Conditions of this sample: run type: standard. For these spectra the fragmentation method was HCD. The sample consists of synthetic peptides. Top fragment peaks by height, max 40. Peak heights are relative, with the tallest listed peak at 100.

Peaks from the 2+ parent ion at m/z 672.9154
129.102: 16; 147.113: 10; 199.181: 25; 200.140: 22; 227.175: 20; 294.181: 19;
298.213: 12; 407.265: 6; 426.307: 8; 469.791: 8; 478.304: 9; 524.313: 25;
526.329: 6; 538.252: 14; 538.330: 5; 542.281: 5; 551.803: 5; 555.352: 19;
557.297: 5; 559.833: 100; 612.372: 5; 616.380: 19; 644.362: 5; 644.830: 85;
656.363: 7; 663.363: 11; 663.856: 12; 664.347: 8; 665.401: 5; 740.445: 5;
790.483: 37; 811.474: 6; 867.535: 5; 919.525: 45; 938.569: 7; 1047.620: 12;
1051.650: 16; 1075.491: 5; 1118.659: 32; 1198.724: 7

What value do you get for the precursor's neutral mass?
It is 1343.816 Da, since (m/z − 1.00728) × 2 gives that value.

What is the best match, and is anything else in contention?
* IIAKEGGVVALFK - 99%

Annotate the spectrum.
y11^2 = 559.83 | y9 = 919.53 | y8 = 790.48 | y11 = 1118.66 | a2 = 199.18 | y10^2 = 524.31 | AK internal = 200.14 | b2 = 227.18 | b5 = 555.35 | y2 = 294.18 | y12^2 = 616.38 | y1-18 = 129.10 | b11 = 1051.65 | y10 = 1047.62 | b3 = 298.21 | y1 = 147.11 | y4 = 478.30 | b10^2 = 469.79 | b4 = 426.31 | b10 = 938.57 | b12 = 1198.72 | y3 = 407.27 | b11^2 = 526.33 | b9 = 867.54 | b6 = 612.37

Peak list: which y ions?
y1, y2, y3, y4, y8, y9, y10, y11 and y12.

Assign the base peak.
Identity of m/z 559.833: y11^2 - the last 11 residues (AKEGGVVALFK), charge 2+.